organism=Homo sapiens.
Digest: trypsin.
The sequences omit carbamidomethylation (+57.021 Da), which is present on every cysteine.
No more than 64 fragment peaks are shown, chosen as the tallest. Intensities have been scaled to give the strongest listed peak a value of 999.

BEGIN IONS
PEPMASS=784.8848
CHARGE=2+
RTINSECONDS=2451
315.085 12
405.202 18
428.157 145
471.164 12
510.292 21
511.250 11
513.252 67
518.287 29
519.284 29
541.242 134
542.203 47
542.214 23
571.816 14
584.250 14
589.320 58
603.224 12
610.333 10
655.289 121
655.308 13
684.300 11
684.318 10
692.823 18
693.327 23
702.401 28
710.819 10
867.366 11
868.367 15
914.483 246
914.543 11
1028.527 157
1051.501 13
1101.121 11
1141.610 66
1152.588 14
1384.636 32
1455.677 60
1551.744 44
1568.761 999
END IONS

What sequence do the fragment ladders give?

The 2+ precursor ion, m/z 784.8848, has neutral mass 1567.755 Da.

y series read C-terminus first; origin at water plus a proton (19.018):
y? 405.202: +386.184 = a gap, left open
y? 518.287: +113.085 = L/I
y? 589.320: +71.033 = A
y? 702.401: +113.081 = L/I
y? 914.483: +212.082 = perhaps D + P (order unknown)
y? 1028.527: +114.044 = N
y? 1141.610: +113.083 = L/I
y? 1384.636: +243.026 = Y(+79.97)
y? 1455.677: +71.041 = A
MH+ - last y ion: 113.09 = L/I

b fragments, read from the N-terminus, starting with one proton (1.007):
b? 428.157: +427.150 = a gap, left open
b? 541.242: +113.085 = L/I
b? 655.289: +114.047 = N
b? 867.366: +212.077 = perhaps D + P (order unknown)

What the steps support is LAY(+79.97)LN[212.077 Da]LAL[386.184 Da]; they leave the rest open. Mass does not tell L from I, so L stands for either.

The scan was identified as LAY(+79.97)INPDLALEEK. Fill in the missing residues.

- PD: calculated 212.080, observed 212.077
- EEK: calculated 386.180, observed 386.184
Calculated mass 1567.753 Da; observed 1567.755 Da.

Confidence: 99%
What each peak is:
405.202 y3
428.157 b3
471.164 Y(+79.97)IN internal
510.292 PDLAL internal
518.287 y4
541.242 b4
542.203 AY(+79.97)IN internal
589.320 y5
655.289 b5
692.823 y11(2+)
693.327 y11(2+) iso1
702.401 y6
867.366 b7
914.483 y8
1028.527 y9
1141.610 y10
1384.636 y11
1455.677 y12
1568.761 precursor